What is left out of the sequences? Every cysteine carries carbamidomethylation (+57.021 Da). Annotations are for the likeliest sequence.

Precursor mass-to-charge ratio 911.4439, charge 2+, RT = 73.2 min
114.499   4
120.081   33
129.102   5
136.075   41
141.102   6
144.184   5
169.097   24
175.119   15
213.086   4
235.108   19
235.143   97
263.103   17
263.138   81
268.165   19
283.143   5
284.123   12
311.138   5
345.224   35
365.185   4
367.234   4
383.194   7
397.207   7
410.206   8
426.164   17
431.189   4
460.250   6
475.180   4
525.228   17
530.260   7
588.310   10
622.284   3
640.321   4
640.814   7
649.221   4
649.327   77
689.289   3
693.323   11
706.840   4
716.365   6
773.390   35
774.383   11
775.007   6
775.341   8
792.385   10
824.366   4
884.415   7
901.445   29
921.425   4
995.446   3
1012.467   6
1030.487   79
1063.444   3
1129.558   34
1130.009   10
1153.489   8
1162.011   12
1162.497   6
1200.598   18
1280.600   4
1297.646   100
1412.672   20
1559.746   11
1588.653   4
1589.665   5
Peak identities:
| m/z | ion |
|---|---|
| 175.119 | y1+ |
| 345.224 | y3+ |
| 460.250 | y4+ |
| 588.310 | y5+ |
| 716.365 | y6+ |
| 773.390 | y7+ |
| 901.445 | y8+ |
| 1030.487 | y9+ |
| 1129.558 | y10+ |
| 1200.598 | y11+ |
| 1297.646 | y12+ |
| 649.327 | y12++ |
| 1412.672 | y13+ |
| 706.840 | y13++ |
| 1559.746 | y14+ |
| 263.138 | b2+ |
| 410.206 | b3+ |
| 525.228 | b4+ |
| 622.284 | b5+ |
| 693.323 | b6+ |
| 792.385 | b7+ |
| 921.425 | b8+ |
| 884.415 | y8-NH3+ |
| 640.321 | y12-H2O++ |
| 640.814 | y12-NH3++ |
| 774.383 | b7-H2O+ |
| 235.143 | a2+ |
| 141.102 | int PA-CO |
| 169.097 | int PA |
| 213.086 | int DP |
| 235.108 | int FD-CO |
| 263.103 | int FD |
| 268.165 | int PAV |
| 283.143 | int YF-CO |
| 284.123 | int DPA |
| 311.138 | int YF |
| 383.194 | int DPAV |
| 397.207 | int PAVE |
| 426.164 | int YFD |
| 431.189 | int FDPA |
| 120.081 | imm F |
| 136.075 | imm Y |
Matches:
1. VYFDPAVEQGQQDGLR, 99%
Modified residues: none
Monoisotopic mass: 1820.8693 Da
Precursor mass error: +2.2 ppm
Cleavages seen: 13 of 15
Neutral mass: 1820.873 Da
Residues the ladder does not order: V1-Y2, G14-L15

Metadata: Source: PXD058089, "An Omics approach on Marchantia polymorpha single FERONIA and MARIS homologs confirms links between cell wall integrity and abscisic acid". The sample analysed here came from Marchantia polymorpha. Experimental condition: run type: fraction series; material: thallus with rhizoids; pooled conditions: Tak-1, Tak-2, Mpfer-1, Mpmri-1; extract: strong cation exchange fractionation; fraction: SCX fraction 6. The protease used was trypsin. Which instrument and fragmentation? Q Exactive Plus and HCD.